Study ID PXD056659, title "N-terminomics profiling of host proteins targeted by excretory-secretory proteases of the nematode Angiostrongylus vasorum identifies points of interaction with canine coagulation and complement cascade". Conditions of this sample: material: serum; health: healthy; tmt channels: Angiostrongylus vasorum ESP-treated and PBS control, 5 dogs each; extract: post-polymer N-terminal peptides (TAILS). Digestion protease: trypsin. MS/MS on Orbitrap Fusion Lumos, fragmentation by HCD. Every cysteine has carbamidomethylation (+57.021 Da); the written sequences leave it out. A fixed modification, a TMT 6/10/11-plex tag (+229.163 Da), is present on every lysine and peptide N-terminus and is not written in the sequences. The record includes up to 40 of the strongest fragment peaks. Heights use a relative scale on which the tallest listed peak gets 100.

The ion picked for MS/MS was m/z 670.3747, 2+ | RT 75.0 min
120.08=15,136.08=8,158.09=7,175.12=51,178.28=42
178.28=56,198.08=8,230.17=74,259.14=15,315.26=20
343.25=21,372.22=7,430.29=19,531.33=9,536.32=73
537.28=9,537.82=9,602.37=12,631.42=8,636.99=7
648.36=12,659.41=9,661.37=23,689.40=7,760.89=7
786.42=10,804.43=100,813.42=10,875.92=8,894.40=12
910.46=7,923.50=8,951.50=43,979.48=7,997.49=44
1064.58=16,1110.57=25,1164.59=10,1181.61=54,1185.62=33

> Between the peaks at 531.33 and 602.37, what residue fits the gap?
For a gap of 71.04, the match is alanine (A), with residue mass 71.04.

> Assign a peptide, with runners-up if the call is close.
{"LSTASDFITR": "99%"}

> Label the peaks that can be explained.
120.08 (immonium F), 158.09 (y1-NH3), 175.12 (y1), 230.17 (whole tag), 259.14 (y2-NH3), 315.26 (a1), 343.25 (b1), 372.22 (y3-NH3), 430.29 (b2), 531.33 (b3), 536.32 (y4), 602.37 (b4), 661.37 (prec-H2O++), 689.40 (b5), 786.42 (b6-H2O), 804.43 (b6), 910.46 (y8), 923.50 (a7), 951.50 (b7), 979.48 (y9-H2O), 997.49 (y9), 1064.58 (b8)

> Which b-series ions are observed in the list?
b1, b2, b3, b4, b5, b6, b7 and b8.

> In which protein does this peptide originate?
Gelsolin (GSN, A0A8I3P0N3, Canis lupus), residues 448 to 457.